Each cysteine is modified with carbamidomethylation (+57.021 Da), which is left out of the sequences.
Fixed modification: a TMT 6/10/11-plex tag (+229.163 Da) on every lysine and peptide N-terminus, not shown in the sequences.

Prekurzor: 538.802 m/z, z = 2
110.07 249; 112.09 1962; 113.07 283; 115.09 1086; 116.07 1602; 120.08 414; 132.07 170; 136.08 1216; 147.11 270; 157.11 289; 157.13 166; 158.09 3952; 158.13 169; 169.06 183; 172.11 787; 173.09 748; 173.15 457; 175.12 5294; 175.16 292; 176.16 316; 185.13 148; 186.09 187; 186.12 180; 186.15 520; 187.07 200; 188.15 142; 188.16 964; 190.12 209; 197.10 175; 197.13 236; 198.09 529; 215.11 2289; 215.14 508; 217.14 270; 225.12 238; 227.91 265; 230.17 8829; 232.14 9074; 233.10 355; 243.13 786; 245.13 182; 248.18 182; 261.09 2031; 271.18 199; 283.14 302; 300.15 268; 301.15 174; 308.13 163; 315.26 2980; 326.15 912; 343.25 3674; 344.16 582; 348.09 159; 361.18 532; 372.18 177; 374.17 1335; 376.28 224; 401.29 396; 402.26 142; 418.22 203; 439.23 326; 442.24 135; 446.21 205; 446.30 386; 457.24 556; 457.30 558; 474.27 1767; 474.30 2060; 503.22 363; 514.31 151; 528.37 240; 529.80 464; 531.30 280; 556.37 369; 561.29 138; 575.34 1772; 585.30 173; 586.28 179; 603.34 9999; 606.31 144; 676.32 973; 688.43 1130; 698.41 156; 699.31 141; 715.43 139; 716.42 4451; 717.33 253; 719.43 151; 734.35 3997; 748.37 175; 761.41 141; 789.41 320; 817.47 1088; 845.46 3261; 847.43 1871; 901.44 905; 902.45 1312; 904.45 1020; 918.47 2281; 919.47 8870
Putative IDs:
  IMELEGR 99%
PTMs: only the fixed ones
Elemental formula: C43[13C]4H82N11[15N]O14S
Share of listed intensity explained: 68%
Backbone bonds with an ion: 6 of 6
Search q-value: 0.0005
Source protein: Golgi membrane protein 1 (GOLM1, Q8NBJ4)
Location: 46-52
Order not shown by the fragments: none
Peaks accounted for: 112.09 is imm. R-NH3, 157.11 is y_1-H2O, 158.09 is y_1-NH3, 169.06 is internal-EG-H2O, 175.12 is y_1, 187.07 is internal-EG, 215.11 is y_2-NH3, 215.14 is internal-EL-CO, 225.12 is internal-EL-H2O, 230.17 is intact tag, 232.14 is y_2, 233.10 is internal-ME-CO, 243.13 is internal-EL, 261.09 is internal-ME, 300.15 is internal-LEG, 315.26 is a_1, 343.25 is b_1, 344.16 is y_3-NH3, 361.18 is y_3, 372.18 is internal-ELE, 374.17 is internal-MEL, 446.30 is a_2, 457.24 is y_4-NH3, 474.27 is y_4, 474.30 is b_2, 503.22 is internal-MELE, 529.80 is parent-H2O²⁺, 575.34 is a_3, 585.30 is y_5-H2O, 586.28 is y_5-NH3, 603.34 is b_3, 688.43 is a_4, 698.41 is b_4-H2O, 716.42 is b_4, 717.33 is y_6-NH3, 734.35 is y_6, 817.47 is a_5, 845.46 is b_5

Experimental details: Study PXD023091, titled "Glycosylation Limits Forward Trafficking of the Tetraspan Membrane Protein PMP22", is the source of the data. Sample source (organism): Homo sapiens. Recorded for this sample: strain: HEK293; material: cell lysate; treatment: anti-myc co-immunoprecipitation (PMP22 bait); extract: anti-myc immunoprecipitate; method: TMT 6-plex, MudPIT LC-MS/MS. Proteolytic enzyme: trypsin. Fragmentation type: HCD.